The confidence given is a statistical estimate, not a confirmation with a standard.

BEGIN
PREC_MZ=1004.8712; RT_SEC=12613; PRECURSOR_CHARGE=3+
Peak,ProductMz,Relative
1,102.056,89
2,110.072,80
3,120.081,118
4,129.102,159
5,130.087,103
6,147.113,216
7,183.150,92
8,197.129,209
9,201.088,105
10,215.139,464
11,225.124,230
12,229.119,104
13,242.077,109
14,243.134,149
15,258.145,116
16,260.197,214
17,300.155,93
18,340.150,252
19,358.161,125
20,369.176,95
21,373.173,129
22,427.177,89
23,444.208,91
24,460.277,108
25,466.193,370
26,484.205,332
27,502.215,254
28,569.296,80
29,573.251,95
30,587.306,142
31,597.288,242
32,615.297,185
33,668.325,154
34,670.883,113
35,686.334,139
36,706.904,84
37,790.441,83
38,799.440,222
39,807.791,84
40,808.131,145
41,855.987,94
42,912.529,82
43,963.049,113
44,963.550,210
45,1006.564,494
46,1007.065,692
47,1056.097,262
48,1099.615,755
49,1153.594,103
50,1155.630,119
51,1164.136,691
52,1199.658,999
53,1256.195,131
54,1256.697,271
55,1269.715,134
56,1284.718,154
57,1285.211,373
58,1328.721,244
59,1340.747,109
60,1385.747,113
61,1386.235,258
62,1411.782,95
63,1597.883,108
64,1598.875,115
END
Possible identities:
#1 ELDSGLAESVSTLIWAAPRLQSEVAELK (confidence 99%)
PTMs: none
Calculated monoisotopic mass: 3011.5815 Da
Bonds covered: 19 of 27
Measured neutral mass: 3011.592 Da
Order not shown by the fragments: E1-L2, P18-V24, A25-E26
Fragment annotation:
102.056	a1
129.102	y1-H2O
130.087	y1-NH3
147.113	y1
201.088	int. AE
215.139	a2
225.124	b2-H2O
229.119	int. LD
243.134	b2
258.145	int. SGL
260.197	y2
300.155	int. EVA
340.150	b3-H2O
358.161	b3
373.173	int. LDSG
427.177	b4-H2O
444.208	int. QSEV
460.277	y4
484.205	b5-H2O
502.215	b5
587.306	a6
597.288	b6-H2O
615.297	b6
668.325	b7-H2O
670.883	y12^2
686.334	b7
790.441	y14-H2O^2
799.440	y14^2
855.987	y15^2
912.529	y16^2
963.049	y17^2
963.550	y17^2 iso1
1006.564	y18^2
1007.065	y18^2 iso1
1056.097	y19^2
1099.615	y20^2
1155.630	y10-NH3
1164.136	y21^2
1199.658	y22^2
1256.195	y23^2
1256.697	y23^2 iso1
1269.715	y11
1284.718	y24^2
1285.211	y24^2 iso1
1340.747	y12
1385.747	y26^2
1411.782	y13
1597.883	y14
1598.875	y14 iso1

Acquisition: The sample originates from Homo sapiens. Sample conditions: method: Q Exactive, LC-MS/MS. The protease here was trypsin. Spectra were acquired by HCD fragmentation.